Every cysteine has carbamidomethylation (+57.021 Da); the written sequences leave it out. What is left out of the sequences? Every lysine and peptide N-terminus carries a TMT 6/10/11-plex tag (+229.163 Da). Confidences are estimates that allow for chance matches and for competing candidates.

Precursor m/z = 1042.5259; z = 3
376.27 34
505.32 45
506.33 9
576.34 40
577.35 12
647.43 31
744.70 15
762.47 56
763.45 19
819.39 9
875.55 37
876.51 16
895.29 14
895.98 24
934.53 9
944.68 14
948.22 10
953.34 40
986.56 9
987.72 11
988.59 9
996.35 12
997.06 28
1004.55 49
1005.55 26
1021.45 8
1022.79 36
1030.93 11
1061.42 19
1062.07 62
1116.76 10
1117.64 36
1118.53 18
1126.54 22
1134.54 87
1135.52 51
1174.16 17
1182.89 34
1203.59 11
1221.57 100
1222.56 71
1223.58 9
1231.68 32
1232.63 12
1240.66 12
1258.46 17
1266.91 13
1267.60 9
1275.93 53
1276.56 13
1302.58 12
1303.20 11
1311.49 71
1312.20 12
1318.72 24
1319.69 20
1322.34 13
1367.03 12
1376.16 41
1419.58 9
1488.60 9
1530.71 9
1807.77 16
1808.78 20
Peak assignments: 376.27 is y1, 505.32 is y2, 506.33 is y2 iso1, 576.34 is y3 or b3, 647.43 is y4, 762.47 is y5, 763.45 is y5 iso1, 819.39 is b5, 875.55 is y6, 876.51 is y6 iso1, 934.53 is b6, 948.22 is b16 2+, 953.34 is y16 2+, 986.56 is y7-H2O, 987.72 is y17-H2O 2+, 1004.55 is y7, 1005.55 is y7 iso1, 1021.45 is b7, 1061.42 is b18 2+, 1117.64 is y8, 1118.53 is y8 iso1, 1134.54 is b8, 1135.52 is b8 iso1, 1182.89 is b20 2+, 1203.59 is b9-H2O, 1221.57 is b9, 1222.56 is b9 iso1, 1231.68 is y9, 1232.63 is y9 iso1, 1275.93 is y22 2+ or b22 2+, 1311.49 is b23 2+, 1318.72 is y10, 1319.69 is y10 iso1, 1419.58 is b11, 1807.77 is b15 or y15
Best hit: MTNNEDSLSPTSSTLSNLELDAAEK
Match confidence: confident, 99%
Other candidates: none in contention
Mods: only the fixed ones
Chemical formula: C124[13C]8H219N31[15N]2O51S
Calculated mass: 3124.5487 Da
Error: +2.3 ppm
Cleavages seen: 15 of 24
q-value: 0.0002
Order not shown by the fragments: M1-E5, P10-T11, S12-L15

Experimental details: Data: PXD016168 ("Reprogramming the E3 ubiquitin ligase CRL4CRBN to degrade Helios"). This one is from Homo sapiens. Conditions of this sample: run type: fraction series; strain: Jurkat; material: cells; health: T-cell acute lymphoblastic leukemia cell line; time: 4 hours; tmt channels: vehicle (DMSO) x3, ALV1 1 µM, ALV2 1 µM; fraction: 5. The protein sample was treated with trypsin for digestion. Spectra from Orbitrap Fusion Lumos, fragmentation method CID. Fragment masses are of low resolution, good to about 0.5 m/z.